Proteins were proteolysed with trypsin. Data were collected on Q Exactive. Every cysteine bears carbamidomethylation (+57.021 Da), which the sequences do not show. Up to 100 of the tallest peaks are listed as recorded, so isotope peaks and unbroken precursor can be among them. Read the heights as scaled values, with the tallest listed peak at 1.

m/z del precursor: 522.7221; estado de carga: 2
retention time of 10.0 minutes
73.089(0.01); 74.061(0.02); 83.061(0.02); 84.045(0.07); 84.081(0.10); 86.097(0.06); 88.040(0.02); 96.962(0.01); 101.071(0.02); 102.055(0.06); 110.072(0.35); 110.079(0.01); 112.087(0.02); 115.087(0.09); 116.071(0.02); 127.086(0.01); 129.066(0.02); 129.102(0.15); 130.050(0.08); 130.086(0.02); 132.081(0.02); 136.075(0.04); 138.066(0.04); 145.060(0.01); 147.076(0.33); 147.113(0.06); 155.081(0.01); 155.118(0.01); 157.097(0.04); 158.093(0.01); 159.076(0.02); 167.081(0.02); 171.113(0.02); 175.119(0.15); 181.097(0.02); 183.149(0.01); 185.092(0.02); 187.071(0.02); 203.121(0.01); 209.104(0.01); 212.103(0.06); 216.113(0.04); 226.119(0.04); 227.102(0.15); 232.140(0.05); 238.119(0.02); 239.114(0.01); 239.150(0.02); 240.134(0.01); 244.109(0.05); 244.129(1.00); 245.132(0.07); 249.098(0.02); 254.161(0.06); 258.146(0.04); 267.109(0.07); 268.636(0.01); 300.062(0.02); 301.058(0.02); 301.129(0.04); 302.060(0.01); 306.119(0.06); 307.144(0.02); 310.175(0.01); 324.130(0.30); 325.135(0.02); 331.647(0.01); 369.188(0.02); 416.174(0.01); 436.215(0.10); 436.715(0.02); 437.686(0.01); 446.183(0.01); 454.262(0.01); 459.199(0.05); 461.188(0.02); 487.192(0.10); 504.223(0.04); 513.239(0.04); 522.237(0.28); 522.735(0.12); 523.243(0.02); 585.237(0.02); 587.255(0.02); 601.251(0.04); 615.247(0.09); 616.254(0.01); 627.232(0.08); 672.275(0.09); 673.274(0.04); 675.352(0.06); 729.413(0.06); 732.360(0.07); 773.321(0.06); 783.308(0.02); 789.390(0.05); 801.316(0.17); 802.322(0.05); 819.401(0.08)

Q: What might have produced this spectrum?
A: DAHYQGEPQ (high)

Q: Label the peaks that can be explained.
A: y1+ (147.076), y2+ (244.129), b2+ (187.071), b3+ (324.130), b4+ (487.192), b5+ (615.247), b6+ (672.275), b7+ (801.316), y1-H2O+ (129.066), y1-NH3+ (130.050), y2-H2O+ (226.119), y2-NH3+ (227.102), b3-H2O+ (306.119), b7-H2O+ (783.308), a1+ (88.040), a2+ (159.076), a4+ (459.199), a5+ (587.255), a7+ (773.321), int AH (209.104), int HY (301.129), immonium E-H2O (84.045), immonium Q (101.071), immonium E (102.055), immonium H (110.072), immonium Y (136.075), y2+ isotope (245.132), b3+ isotope (325.135), b5+ isotope (616.254), b6+ isotope (673.274), b7+ isotope (802.322)

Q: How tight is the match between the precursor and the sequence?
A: We calculate m/z 522.7227, so the error is -1.1 ppm.

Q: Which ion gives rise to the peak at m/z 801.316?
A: m/z 801.316 = b7+; the first 7 residues (DAHYQGE), charge 1+.